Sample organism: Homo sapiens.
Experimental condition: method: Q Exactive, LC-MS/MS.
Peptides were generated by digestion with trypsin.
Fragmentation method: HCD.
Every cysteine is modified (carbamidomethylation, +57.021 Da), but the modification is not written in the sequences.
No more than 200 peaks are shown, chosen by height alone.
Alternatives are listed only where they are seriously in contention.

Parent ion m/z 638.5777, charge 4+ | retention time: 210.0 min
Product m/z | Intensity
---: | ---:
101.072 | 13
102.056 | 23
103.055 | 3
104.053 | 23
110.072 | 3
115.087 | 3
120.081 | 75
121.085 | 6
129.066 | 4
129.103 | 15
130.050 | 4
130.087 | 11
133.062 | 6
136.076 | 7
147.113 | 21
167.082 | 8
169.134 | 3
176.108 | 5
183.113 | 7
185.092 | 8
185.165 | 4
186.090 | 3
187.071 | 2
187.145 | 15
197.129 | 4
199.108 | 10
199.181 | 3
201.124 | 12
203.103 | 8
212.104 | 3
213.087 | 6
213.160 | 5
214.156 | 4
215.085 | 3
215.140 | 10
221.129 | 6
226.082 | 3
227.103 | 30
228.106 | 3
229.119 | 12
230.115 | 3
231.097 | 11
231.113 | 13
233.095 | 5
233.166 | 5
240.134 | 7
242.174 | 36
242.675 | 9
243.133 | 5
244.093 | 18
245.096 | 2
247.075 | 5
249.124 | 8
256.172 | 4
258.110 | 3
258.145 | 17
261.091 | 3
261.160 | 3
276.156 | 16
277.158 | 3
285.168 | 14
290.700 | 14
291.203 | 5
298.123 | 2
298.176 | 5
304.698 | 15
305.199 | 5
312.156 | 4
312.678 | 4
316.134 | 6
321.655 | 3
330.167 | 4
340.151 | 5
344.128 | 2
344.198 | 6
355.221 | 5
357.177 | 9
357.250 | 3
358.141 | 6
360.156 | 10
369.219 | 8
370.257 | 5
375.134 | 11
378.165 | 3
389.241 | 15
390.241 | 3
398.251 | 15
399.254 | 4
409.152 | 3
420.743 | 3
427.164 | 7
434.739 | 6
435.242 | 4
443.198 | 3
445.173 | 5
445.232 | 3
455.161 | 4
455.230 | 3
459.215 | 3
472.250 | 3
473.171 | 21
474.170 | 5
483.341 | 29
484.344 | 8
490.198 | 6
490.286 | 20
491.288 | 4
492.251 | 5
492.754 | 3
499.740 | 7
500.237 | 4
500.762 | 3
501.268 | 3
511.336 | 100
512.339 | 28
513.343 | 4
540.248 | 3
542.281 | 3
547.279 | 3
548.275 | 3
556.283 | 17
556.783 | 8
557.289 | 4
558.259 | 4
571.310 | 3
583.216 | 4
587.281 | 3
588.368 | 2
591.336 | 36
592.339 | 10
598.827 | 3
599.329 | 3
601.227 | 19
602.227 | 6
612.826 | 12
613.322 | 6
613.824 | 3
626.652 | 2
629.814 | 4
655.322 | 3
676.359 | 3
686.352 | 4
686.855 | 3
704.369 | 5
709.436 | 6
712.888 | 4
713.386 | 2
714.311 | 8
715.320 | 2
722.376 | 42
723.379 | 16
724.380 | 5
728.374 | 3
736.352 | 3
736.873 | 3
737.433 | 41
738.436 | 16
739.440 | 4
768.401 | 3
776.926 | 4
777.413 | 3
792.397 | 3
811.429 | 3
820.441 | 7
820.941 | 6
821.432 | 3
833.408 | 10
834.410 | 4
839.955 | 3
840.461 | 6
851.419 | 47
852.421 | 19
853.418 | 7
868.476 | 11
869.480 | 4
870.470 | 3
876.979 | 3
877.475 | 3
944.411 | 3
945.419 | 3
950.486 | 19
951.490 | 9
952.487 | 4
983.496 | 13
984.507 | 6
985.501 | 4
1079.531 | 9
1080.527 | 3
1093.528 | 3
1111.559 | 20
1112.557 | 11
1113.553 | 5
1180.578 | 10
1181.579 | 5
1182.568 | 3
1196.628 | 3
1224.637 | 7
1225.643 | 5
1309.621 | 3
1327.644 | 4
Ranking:
1) GARLIPEMDQIFTEVEMTTLEK, very high, 99%
PTMs: none | Elemental formula: C111H183N27O37S2 | Intensity explained: 78% | Bond coverage: 20 of 21 | Stretches of unproven order: G1-A2
Fragment ions: 147.113 [y1], 276.156 [y2], 389.241 [y3], 490.286 [y4], 591.336 [y5], 722.376 [y6], 851.419 [y7], 950.486 [y8], 1079.531 [y9], 1180.578 [y10], 1327.644 [y11], 129.066 [b2], 285.168 [b3], 398.251 [b4], 511.336 [b5], 256.172 [b5^2], 304.698 [b6^2], 737.433 [b7], 369.219 [b7^2], 868.476 [b8], 434.739 [b8^2], 983.496 [b9], 492.251 [b9^2], 1111.559 [b10], 556.283 [b10^2], 1224.637 [b11], 612.826 [b11^2], 686.352 [b12^2], 129.103 [y1-H2O], 130.087 [y1-NH3], 258.145 [y2-H2O], 704.369 [y6-H2O], 833.408 [y7-H2O], 655.322 [y11-H2O^2], 547.279 [b10-H2O^2], 728.374 [b13-NH3^2], 792.397 [b14-H2O^2], 101.072 [a2], 370.257 [a4], 483.341 [a5], 709.436 [a7], 185.092 [TT-H2O internal], 187.145 [TL-CO internal], 197.129 [TL-H2O internal], 199.108 [PE-CO internal], 201.124 [EV-CO internal], 203.103 [TT internal], 213.087 [TE-H2O internal], 215.085 [MT-H2O internal], 215.140 [TL internal], 221.129 [FT-CO internal], 227.103 [PE internal], 229.119 [EV internal], 231.097 [TE internal], 231.113 [FT-H2O internal], 233.095 [MT internal], 233.166 [IF-CO internal], 243.133 [LE internal], 244.093 [DQ internal], 247.075 [MD internal], 249.124 [FT internal], 261.091 [EM internal], 261.160 [IF internal], 312.156 [TEV-H2O internal], 330.167 [TEV internal], 357.177 [DQI internal], 358.141 [PEM internal], 360.156 [FTE-H2O internal], 375.134 [MDQ internal], 378.165 [FTE internal], 445.232 [TTLE internal], 473.171 [PEMD internal], 601.227 [PEMDQ internal], 714.311 [PEMDQI internal], 102.056 [imm(E)], 104.053 [imm(M)], 120.081 [imm(F)], 121.085 [imm(F)+i], 228.106 [PE internal+i], 245.096 [DQ internal+i], 277.158 [y2+i], 305.199 [b6^2+i], 390.241 [y3+i], 399.254 [b4+i], 435.242 [b8^2+i], 474.170 [PEMD internal+i], 484.344 [a5+i], 491.288 [y4+i], 492.754 [b9^2+i], 512.339 [b5+i], 513.343 [b5+2i], 556.783 [b10^2+i], 557.289 [b10^2+2i], 592.339 [y5+i], 602.227 [PEMDQ internal+i], 613.322 [b11^2+i], 613.824 [b11^2+2i], 686.855 [b12^2+i], 715.320 [PEMDQI internal+i], 723.379 [y6+i], 724.380 [y6+2i], 738.436 [b7+i], 739.440 [b7+2i], 834.410 [y7-H2O+i], 852.421 [y7+i], 853.418 [y7+2i], 869.480 [b8+i], 951.490 [y8+i], 952.487 [y8+2i], 984.507 [b9+i], 1080.527 [y9+i], 1112.557 [b10+i], 1113.553 [b10+2i], 1181.579 [y10+i], 1225.643 [b11+i]